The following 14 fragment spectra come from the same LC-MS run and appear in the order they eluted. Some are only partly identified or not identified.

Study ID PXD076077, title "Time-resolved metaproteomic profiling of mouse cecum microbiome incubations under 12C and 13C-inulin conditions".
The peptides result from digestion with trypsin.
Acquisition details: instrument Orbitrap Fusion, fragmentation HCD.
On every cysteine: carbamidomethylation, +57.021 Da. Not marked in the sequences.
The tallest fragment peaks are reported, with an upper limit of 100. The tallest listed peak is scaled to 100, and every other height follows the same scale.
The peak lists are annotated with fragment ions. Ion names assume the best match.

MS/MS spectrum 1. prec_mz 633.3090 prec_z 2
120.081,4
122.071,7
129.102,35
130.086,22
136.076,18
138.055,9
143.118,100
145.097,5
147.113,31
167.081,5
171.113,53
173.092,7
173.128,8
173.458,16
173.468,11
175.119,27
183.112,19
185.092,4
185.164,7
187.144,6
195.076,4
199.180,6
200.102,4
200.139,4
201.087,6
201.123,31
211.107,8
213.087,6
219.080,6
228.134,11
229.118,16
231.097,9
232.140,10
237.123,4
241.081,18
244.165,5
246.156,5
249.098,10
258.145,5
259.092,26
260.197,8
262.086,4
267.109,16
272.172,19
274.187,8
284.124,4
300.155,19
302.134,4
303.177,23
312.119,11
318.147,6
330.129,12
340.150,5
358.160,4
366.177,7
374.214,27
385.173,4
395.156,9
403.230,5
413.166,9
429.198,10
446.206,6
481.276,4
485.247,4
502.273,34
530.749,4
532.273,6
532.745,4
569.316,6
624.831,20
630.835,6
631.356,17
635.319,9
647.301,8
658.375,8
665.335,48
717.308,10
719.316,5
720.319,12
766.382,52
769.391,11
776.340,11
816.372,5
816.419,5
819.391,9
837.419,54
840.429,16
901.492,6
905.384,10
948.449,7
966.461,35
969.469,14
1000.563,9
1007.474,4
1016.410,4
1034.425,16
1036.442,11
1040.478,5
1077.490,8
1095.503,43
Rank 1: unknown

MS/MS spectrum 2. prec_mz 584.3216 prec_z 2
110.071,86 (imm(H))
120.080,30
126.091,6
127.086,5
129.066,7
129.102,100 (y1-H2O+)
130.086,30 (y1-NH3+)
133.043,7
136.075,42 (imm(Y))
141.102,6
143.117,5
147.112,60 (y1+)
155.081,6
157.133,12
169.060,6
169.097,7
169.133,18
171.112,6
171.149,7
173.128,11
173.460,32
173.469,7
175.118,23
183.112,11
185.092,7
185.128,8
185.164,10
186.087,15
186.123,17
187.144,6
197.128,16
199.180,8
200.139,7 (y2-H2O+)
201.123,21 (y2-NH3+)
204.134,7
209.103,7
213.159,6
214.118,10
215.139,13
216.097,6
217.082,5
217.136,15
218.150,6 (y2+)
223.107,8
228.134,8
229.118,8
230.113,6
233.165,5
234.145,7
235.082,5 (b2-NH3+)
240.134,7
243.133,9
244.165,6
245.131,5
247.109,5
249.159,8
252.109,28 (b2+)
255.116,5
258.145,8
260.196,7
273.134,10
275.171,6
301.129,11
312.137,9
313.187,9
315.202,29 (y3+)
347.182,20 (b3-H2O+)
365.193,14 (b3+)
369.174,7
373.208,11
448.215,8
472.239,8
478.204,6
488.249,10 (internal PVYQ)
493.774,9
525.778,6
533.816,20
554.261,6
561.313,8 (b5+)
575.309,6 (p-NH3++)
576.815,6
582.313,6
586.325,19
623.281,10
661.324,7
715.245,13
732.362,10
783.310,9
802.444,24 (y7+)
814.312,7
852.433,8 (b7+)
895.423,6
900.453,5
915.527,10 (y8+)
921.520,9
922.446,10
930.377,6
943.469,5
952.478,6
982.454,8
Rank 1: HNLPVYQPAK isolated at M+1
Probability: 0.99

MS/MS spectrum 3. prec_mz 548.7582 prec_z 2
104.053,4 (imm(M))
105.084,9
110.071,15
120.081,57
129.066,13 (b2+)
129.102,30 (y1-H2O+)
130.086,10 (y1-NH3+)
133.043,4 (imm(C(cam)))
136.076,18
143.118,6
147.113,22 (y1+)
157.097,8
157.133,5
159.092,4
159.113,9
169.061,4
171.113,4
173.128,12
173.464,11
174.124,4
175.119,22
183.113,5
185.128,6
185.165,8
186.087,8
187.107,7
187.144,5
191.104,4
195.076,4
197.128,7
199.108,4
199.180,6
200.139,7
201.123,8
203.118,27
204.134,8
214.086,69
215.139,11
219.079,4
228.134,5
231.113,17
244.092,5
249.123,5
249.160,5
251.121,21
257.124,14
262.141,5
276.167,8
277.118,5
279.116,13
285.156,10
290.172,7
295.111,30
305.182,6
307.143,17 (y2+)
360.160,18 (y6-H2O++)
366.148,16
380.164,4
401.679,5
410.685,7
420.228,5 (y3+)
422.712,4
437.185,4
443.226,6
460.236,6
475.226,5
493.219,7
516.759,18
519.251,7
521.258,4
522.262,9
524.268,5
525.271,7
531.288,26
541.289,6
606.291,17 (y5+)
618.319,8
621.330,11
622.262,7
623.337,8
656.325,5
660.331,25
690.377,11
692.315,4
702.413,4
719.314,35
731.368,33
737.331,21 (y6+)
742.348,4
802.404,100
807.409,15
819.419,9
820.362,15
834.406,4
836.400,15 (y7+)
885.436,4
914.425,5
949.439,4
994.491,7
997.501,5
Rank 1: AGEVMGELCK isolated at M+3
Probability: 0.90

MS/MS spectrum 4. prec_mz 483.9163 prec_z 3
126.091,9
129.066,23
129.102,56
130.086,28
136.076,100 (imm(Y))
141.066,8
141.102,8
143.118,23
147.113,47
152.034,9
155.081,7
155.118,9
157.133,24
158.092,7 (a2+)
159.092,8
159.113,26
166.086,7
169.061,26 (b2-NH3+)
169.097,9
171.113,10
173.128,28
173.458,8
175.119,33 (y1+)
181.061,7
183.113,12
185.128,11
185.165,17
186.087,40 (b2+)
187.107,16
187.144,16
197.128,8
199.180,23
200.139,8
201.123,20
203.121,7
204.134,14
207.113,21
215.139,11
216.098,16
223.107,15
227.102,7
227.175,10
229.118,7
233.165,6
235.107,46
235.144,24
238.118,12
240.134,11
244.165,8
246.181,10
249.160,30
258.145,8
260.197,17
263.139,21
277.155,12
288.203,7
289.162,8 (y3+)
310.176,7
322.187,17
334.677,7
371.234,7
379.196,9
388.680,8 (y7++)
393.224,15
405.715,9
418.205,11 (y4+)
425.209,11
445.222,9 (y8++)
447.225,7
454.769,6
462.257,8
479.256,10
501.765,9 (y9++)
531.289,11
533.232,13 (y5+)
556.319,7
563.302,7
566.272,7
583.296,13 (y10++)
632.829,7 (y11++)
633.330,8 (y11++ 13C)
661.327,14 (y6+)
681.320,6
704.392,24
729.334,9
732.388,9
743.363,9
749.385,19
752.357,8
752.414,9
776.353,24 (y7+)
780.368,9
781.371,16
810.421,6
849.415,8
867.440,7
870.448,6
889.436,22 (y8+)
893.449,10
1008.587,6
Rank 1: GQVYILN(deam)KDEGGR
Probability: 0.99

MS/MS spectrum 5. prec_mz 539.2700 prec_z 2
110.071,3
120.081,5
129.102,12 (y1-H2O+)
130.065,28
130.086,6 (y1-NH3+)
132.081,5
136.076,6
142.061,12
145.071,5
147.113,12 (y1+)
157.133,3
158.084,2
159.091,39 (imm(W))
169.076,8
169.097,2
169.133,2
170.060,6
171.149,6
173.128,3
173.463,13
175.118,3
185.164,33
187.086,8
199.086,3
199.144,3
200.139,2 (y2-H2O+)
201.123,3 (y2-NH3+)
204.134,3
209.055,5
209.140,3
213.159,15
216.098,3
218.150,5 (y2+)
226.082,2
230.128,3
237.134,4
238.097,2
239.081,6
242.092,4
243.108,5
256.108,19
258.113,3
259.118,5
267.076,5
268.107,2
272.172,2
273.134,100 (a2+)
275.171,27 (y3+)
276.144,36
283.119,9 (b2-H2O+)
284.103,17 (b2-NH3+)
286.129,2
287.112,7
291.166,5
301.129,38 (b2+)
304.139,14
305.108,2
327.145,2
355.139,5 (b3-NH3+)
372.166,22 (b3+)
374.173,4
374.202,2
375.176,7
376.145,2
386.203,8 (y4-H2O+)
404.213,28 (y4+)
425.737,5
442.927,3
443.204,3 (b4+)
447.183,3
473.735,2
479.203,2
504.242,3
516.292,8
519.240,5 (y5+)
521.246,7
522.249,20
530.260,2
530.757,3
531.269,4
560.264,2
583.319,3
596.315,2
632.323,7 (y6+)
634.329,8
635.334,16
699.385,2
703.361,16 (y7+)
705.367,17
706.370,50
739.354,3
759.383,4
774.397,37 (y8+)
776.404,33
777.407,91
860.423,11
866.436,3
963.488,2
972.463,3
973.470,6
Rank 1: NWAAIDEGAK isolated at M+3
Probability: 0.99

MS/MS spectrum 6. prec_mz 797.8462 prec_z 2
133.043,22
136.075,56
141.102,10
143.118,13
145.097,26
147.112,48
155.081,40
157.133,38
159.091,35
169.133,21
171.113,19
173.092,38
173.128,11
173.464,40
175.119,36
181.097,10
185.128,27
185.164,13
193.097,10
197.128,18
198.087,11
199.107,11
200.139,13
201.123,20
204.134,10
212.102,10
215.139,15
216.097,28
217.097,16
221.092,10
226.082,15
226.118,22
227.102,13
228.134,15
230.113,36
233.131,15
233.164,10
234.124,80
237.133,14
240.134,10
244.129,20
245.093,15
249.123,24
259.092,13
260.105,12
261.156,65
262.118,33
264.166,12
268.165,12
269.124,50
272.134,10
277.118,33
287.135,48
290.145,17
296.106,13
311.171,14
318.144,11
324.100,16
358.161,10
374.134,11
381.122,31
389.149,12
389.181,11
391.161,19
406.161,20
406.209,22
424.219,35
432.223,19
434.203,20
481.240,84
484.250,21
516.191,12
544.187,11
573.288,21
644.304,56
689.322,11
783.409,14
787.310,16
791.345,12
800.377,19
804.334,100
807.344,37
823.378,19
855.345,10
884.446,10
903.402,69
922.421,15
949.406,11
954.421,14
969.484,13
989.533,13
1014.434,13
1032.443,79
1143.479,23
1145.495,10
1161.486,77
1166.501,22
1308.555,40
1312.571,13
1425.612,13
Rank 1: no peptide assigned

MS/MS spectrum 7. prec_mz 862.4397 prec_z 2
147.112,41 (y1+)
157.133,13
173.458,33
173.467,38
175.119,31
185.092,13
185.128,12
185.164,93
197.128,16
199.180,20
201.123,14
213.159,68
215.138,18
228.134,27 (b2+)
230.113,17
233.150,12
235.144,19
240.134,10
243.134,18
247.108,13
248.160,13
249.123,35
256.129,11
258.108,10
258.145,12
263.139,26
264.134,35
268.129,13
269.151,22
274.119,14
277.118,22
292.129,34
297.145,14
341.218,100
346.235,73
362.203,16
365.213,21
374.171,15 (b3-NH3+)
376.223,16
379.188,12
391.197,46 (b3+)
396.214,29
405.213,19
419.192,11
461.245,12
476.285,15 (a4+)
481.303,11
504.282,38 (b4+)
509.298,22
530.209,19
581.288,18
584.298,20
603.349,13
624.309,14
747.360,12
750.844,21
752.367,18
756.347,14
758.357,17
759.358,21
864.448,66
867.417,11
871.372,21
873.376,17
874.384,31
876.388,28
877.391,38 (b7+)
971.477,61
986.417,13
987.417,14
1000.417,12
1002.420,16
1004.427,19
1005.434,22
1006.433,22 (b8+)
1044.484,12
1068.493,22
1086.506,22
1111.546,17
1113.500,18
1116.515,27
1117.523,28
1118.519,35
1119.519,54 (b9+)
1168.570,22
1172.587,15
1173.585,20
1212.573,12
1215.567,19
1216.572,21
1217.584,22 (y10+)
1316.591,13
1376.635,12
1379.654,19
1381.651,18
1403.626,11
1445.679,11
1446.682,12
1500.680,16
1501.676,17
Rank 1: NIYLEDEEIVNEIK isolated at M+3
Probability: 0.30
Could also be: none of these [0.70]

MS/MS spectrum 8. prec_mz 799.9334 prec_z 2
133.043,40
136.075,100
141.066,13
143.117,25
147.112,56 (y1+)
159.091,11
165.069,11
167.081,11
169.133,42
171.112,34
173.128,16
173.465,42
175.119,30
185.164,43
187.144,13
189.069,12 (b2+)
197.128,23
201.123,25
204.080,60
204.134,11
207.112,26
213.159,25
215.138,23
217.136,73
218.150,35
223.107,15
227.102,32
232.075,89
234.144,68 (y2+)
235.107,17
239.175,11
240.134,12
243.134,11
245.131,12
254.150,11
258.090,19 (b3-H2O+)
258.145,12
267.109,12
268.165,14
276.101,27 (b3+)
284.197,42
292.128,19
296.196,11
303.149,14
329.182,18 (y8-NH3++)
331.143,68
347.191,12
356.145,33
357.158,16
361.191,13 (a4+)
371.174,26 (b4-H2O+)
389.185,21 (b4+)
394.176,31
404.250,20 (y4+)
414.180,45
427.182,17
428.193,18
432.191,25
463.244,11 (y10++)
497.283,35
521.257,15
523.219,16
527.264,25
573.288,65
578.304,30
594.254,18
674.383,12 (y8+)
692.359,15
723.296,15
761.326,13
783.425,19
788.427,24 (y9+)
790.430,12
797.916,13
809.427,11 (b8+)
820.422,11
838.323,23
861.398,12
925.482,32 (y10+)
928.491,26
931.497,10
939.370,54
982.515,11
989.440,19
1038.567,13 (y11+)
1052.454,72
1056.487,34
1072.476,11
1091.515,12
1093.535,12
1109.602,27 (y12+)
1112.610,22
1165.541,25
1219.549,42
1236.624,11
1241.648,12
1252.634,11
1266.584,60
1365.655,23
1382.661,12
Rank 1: GMSLVALHNGGGVGISK isolated at M+2
Probability: 0.99

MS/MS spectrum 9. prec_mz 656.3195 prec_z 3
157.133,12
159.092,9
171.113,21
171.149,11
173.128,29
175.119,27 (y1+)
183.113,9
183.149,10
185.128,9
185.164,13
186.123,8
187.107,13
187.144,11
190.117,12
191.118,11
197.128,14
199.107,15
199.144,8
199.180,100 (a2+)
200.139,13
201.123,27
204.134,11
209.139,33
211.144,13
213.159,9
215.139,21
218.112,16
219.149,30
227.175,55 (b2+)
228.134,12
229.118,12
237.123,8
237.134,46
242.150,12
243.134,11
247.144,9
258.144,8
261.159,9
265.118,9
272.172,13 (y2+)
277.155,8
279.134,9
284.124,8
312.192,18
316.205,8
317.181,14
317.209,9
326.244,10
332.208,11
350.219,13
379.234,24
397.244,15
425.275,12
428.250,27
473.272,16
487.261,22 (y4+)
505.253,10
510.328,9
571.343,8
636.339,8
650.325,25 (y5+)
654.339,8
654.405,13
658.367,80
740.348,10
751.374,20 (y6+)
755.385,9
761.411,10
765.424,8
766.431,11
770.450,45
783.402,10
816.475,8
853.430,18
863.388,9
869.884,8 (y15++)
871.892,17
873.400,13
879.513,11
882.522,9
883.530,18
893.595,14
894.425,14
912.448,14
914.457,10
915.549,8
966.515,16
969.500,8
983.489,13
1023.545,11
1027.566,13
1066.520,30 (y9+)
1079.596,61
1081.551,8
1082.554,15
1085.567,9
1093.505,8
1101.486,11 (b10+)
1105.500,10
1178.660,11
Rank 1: LIFGTHDDSDLTYNTPR isolated at M+2
Probability: 0.99

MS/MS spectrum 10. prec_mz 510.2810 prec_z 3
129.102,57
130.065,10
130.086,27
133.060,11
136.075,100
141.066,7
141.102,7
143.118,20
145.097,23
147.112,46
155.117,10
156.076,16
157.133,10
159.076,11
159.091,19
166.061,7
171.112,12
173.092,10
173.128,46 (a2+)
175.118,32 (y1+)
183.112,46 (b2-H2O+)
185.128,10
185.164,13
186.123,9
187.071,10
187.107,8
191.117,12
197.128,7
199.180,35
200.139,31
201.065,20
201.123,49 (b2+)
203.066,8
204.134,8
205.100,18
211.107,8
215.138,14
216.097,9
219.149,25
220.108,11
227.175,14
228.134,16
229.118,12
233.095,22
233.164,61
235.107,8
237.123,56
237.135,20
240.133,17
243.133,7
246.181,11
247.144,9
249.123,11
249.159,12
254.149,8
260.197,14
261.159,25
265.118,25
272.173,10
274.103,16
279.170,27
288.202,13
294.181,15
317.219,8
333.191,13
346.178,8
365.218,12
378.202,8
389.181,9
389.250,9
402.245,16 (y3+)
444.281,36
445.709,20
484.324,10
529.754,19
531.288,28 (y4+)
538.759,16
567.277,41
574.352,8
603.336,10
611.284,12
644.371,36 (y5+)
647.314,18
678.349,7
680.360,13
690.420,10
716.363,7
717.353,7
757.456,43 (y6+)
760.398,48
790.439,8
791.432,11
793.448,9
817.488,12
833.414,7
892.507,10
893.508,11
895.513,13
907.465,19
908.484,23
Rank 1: SINIETNILEQVR
Probability: 0.45
Could also be: MKEAFKIVQFER isolated at M+3 [0.15]; none of these [0.40]
More than one sequence is compatible with the scan.

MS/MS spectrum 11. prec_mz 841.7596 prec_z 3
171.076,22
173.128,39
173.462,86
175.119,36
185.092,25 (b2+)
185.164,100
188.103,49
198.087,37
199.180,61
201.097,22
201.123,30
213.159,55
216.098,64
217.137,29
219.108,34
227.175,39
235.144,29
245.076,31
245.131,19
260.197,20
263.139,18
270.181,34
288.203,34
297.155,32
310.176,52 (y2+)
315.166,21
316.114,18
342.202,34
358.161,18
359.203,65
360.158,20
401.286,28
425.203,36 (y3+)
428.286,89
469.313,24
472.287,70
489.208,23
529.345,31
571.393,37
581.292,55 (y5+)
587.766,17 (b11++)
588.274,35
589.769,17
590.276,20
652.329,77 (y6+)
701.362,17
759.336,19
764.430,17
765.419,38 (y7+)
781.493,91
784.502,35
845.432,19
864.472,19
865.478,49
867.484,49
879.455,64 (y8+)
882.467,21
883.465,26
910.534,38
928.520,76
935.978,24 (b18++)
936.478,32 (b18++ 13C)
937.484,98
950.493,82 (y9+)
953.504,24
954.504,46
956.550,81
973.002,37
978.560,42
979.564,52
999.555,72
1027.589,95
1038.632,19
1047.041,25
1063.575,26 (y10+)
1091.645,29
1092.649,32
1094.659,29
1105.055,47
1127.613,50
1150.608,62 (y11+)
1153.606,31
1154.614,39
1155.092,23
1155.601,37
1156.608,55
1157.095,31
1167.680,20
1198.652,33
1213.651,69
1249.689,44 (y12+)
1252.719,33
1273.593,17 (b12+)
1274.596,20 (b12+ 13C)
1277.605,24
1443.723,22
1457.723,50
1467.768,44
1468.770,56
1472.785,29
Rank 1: SPTTTDQDKEAVVSLANIAGVDYK isolated at M+1
Probability: 0.99

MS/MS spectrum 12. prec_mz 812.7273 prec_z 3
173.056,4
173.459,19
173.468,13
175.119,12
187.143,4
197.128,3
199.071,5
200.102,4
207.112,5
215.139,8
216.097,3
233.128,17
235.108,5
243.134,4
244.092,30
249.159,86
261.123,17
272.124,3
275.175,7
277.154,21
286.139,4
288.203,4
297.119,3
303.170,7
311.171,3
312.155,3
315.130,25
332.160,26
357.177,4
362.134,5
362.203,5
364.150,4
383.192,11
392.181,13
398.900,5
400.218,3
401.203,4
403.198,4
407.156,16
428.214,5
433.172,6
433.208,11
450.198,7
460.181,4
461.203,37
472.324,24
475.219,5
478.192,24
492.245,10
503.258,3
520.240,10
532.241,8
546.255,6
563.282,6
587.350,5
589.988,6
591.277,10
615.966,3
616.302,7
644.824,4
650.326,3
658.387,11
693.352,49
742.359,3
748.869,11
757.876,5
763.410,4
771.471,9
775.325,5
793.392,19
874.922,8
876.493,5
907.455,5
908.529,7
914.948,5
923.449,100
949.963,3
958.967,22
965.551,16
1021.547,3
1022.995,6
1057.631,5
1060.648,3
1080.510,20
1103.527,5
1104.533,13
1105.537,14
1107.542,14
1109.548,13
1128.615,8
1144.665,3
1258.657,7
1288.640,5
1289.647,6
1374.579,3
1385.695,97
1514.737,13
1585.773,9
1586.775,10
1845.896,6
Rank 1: none found

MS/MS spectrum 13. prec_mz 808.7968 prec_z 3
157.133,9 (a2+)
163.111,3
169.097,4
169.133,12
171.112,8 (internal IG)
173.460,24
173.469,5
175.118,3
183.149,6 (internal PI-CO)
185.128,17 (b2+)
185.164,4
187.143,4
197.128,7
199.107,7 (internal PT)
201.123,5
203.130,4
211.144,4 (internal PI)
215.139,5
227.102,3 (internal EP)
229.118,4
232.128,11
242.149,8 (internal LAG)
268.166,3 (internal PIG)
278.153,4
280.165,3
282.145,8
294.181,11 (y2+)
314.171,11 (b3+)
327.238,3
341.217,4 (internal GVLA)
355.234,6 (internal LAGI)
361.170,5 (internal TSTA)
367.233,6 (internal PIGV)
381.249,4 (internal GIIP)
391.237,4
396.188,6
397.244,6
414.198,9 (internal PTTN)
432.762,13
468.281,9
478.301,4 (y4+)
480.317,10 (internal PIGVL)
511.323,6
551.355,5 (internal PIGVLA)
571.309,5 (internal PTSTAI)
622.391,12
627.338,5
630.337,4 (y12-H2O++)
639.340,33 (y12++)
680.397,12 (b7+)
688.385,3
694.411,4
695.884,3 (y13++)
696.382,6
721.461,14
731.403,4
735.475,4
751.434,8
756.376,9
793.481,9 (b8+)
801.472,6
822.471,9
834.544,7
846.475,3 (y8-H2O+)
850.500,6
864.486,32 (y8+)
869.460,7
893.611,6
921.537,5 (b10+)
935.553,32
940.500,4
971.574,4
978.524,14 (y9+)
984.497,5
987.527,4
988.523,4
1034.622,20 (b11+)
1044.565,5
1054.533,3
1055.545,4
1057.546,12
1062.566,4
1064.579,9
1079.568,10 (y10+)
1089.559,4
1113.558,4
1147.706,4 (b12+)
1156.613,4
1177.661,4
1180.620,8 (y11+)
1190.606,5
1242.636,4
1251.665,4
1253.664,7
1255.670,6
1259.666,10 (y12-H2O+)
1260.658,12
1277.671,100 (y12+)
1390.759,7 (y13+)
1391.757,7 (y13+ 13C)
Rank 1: IAEPIGVLAGIIPTTNPTSTAIFK
Probability: 0.55
Could also be: IAEPIGVIAAVIPTTNPTSTAIFK [0.30]
More than one sequence is compatible with the scan.

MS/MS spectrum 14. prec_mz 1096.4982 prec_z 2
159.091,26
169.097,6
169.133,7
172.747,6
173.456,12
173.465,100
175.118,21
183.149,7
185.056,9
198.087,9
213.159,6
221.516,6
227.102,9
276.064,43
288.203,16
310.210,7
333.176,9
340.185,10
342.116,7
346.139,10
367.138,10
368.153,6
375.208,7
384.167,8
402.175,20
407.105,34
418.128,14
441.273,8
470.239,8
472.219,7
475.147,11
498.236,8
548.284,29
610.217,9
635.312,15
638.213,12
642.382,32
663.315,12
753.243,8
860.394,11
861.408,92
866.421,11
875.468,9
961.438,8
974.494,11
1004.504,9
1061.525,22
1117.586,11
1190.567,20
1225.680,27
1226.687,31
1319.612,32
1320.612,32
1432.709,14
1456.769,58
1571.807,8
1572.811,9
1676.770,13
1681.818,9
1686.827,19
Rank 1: no confident match